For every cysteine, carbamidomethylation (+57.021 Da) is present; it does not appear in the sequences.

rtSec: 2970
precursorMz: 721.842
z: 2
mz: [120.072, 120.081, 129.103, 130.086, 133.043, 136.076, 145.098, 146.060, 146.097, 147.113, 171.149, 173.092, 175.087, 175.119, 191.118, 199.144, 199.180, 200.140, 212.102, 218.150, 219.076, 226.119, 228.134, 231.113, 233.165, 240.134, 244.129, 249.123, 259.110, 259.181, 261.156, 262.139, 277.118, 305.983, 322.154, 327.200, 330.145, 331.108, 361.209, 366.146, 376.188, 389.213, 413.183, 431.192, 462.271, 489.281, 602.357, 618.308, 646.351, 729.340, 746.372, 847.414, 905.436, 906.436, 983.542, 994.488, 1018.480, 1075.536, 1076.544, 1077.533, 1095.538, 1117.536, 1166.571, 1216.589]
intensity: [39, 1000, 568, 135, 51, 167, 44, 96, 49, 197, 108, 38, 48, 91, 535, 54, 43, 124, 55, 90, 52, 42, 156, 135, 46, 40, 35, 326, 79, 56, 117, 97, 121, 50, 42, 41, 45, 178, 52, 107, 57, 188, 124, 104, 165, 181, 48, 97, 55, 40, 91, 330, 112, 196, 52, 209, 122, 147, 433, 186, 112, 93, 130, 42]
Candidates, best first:
- EFATFTQEQVDK (0.99)
Chemical formula: C64H95N15O23
Backbone bonds with an ion: 9 of 11
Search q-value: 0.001
Species: Clostridioides difficile
Precursor neutral mass: 1441.669 Da
Residues the ladder does not order: E1-F2, E8-Q9
Ion assignments:
ion	m/z
F immonium	120.081
y1-H2O+	129.103
y1-NH3+	130.086
y1+	147.113
y2-H2O+	244.129
a2+	249.123
b2-H2O+	259.110
y2+	262.139
b2+	277.118
b3-H2O+	330.145
y3+	361.209
b4-H2O+	431.192
y5+	618.308
y6-NH3+	729.340
y6+	746.372
y7+	847.414
y8+	994.488
y9-H2O+	1077.533
y9+	1095.538
y10+	1166.571

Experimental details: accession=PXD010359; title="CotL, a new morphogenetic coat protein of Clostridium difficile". This one is from Clostridioides difficile 630. Conditions of this sample: strain: 630; material: spores; extract: total spore proteins, urea 8 M. The peptides come from proteins digested with trypsin. Acquisition details: instrument Q Exactive HF, fragmentation HCD.